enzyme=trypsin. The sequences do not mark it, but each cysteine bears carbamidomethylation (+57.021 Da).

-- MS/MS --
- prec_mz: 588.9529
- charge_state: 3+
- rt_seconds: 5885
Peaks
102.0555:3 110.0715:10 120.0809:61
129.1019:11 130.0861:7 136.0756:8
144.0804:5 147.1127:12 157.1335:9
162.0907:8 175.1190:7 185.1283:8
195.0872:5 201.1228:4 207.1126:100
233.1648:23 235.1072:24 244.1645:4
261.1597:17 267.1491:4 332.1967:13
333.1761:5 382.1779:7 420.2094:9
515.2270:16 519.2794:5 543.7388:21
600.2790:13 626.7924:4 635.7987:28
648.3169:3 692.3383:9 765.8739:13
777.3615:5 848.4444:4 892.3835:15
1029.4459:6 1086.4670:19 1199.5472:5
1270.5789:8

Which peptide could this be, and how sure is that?
SFFIALGHDEEVSGEK
Confidence in the match: 0.99

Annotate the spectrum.
- immonium E, 102.0555
- immonium H, 110.0715
- immonium F, 120.0809
- y1-H2O, 129.1019
- y1-NH3, 130.0861
- y1, 147.1127
- int. IA-CO, 157.1335
- int. IA, 185.1283
- int. GH, 195.0872
- a2, 207.1126
- int. FI-CO, 233.1648
- b2, 235.1072
- int. FI, 261.1597
- int. FIA, 332.1967
- y3, 333.1761
- b3, 382.1779
- y4, 420.2094
- y9++, 515.2270
- y5, 519.2794
- y10++, 543.7388
- y11++, 600.2790
- y12-H2O++, 626.7924
- y12++, 635.7987
- y6, 648.3169
- y13++, 692.3383
- y14++, 765.8739
- y7, 777.3615
- y8, 892.3835
- y9, 1029.4459
- y10, 1086.4670
- y11, 1199.5472
- y12, 1270.5789

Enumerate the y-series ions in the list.
y1, y3, y4, y5, y6, y7, y8, y9, y10, y11, y12, y13 and y14.

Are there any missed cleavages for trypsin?
None present.

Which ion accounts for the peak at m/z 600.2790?
m/z 600.2790 is due to y11++, that is, the last 11 residues (LGHDEEVSGEK), charge 2+.

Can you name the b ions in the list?
b2 and b3.